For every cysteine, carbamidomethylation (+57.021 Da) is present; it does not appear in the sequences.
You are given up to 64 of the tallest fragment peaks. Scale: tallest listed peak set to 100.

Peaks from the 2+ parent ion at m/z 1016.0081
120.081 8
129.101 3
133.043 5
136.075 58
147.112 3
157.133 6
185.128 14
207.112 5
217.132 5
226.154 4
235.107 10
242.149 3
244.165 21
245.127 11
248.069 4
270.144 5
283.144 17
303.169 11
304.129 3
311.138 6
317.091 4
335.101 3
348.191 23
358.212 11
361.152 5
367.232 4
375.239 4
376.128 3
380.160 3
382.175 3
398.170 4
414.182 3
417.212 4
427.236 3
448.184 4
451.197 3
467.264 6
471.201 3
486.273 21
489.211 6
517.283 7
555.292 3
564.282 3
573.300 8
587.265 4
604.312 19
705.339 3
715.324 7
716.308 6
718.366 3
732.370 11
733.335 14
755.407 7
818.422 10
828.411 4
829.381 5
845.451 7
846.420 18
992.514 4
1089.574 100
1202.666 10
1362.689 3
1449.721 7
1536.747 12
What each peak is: 120.081 is immonium F, 129.101 is y(1)-H2O, 133.043 is immonium C(cam), 136.075 is immonium Y, 147.112 is y(1), 157.133 is a(2), 185.128 is b(2), 207.112 is int. AY-CO, 217.132 is int. PF-CO, 226.154 is y(2)-H2O, 235.107 is int. AY, 242.149 is int. LQ, 244.165 is y(2), 245.127 is int. PF, 248.069 is int. SC, 283.144 is int. YF-CO, 311.138 is int. YF, 317.091 is int. SSC-H2O, 335.101 is int. SSC, 348.191 is b(3), 358.212 is int. IPF, 361.152 is int. SCI, 376.128 is int. QSC, 380.160 is int. YFS-H2O, 382.175 is int. AYF, 398.170 is int. YFS, 448.184 is int. SSCI, 486.273 is int. PFLQ, 489.211 is int. LQSC, 517.283 is y(4), 564.282 is b(5)-H2O, 573.300 is int. PFLQS, 604.312 is y(5), 732.370 is y(6), 733.335 is int. PFLQSC, 845.451 is y(7), 992.514 is y(8), 1089.574 is y(9), 1202.666 is y(10), 1362.689 is y(11), 1449.721 is y(12), 1536.747 is y(13)
Top hit: LAYFSSCIPFLQSCLPK
Assignment confidence: 0.99
Mods: only the fixed ones | Elemental formula: C94H143N21O25S2 | Theoretical neutral mass: 2030.0005 Da | Cleavages seen: 14 of 16 | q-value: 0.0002

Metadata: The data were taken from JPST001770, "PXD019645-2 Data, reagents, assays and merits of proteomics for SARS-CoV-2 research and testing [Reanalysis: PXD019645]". Digestion was done with trypsin. Measurements were performed with Orbitrap Fusion Lumos as the instrument.